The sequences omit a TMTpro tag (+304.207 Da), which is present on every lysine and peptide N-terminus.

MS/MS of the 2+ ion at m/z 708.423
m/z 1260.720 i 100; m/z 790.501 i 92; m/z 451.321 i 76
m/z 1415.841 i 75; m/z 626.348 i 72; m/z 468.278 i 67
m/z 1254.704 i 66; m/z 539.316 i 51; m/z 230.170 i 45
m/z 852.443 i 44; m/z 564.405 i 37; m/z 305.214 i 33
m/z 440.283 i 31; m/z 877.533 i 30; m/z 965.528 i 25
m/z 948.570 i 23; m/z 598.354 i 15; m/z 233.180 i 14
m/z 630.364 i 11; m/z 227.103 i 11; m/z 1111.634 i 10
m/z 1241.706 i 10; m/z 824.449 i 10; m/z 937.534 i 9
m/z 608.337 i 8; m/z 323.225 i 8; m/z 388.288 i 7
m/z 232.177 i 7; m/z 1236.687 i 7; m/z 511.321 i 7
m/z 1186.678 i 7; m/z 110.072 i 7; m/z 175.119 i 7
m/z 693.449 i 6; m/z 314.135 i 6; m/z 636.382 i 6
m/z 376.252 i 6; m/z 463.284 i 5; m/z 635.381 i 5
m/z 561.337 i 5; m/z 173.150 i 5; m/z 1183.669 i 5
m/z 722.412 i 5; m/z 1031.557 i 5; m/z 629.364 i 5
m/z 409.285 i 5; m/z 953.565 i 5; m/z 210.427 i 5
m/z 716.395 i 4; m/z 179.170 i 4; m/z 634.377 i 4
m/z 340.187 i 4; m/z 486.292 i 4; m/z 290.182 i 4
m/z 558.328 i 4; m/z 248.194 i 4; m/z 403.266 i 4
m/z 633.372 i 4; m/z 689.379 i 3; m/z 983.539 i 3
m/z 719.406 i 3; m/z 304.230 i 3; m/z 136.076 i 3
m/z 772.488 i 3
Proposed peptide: ASPEYLK
Posterior probability: 70%
Marked peaks: y1 = 451.321, prec = 1415.841, y5-H2O 2+ = 468.278, b5 = 852.443, y2 = 564.405, whole tag = 305.214, b6 = 965.528, a5 = 824.449, a6 = 937.534, internal SPE = 314.135, b1 = 376.252, b2 = 463.284, y5 = 953.565, b4 = 689.379, immonium Y = 136.076

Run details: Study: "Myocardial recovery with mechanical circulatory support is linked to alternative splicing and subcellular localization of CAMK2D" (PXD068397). The specimen is from Homo sapiens. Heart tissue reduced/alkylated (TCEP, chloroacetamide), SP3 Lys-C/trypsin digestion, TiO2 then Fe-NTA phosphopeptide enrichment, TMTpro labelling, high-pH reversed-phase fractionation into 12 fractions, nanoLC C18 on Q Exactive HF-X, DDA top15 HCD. Proteins were digested with trypsin. MS instrument: Q Exactive HF-X. Fragment peaks have been charge-reduced to 1+ wherever their charge could be determined.